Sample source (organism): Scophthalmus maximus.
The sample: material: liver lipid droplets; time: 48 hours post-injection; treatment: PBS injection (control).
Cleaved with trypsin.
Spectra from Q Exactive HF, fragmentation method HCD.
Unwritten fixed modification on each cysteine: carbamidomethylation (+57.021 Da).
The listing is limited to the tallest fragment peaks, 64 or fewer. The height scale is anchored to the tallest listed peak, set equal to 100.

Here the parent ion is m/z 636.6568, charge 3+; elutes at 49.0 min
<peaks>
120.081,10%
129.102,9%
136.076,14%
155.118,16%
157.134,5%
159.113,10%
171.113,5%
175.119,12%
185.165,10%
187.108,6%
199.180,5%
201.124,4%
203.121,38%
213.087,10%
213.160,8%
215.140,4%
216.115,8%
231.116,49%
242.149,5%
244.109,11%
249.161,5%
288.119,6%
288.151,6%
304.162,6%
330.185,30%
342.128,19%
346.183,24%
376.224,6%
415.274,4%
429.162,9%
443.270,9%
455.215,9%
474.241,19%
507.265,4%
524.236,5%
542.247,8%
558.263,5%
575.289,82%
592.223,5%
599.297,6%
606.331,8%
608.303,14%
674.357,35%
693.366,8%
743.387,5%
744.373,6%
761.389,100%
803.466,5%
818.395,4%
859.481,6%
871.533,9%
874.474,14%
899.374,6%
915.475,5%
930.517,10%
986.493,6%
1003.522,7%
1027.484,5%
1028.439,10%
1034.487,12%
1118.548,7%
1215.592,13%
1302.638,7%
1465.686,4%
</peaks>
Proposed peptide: VMVIYSPDEISVTQGNR, 99%
Theoretical neutral mass: 1906.9459 Da
Explained intensity: 79%
Bonds covered: 14 of 16
Precursor neutral mass: 1906.949 Da
Cleavage: one end was not made by the enzyme
Order taken from the database: V1-M2, G15-N16
Peak labels:
imm(Y) 136.076
internal SV-CO 159.113
y(1) 175.119
internal VI-CO 185.165
internal SV 187.108
internal IS 201.124
a(2) 203.121
internal PD 213.087
internal VI 213.160
b(2) 231.116
y(5)^2 288.151
b(3) 330.185
internal PDE 342.128
y(3) 346.183
internal VIY 376.224
a(4) 415.274
internal SPDE 429.162
b(4) 443.270
internal PDEI 455.215
y(4) 474.241
internal MVIY 507.265
internal PDEIS 542.247
y(5)-NH3 558.263
y(5) 575.289
y(11)-H2O^2 599.297
b(5) 606.331
y(11)^2 608.303
y(6) 674.357
b(6) 693.366
y(7)-H2O 743.387
y(7) 761.389
y(8) 874.474
y(9)-NH3 986.493
y(9) 1003.522
b(9) 1034.487
y(10) 1118.548
y(11) 1215.592
y(12) 1302.638
y(13) 1465.686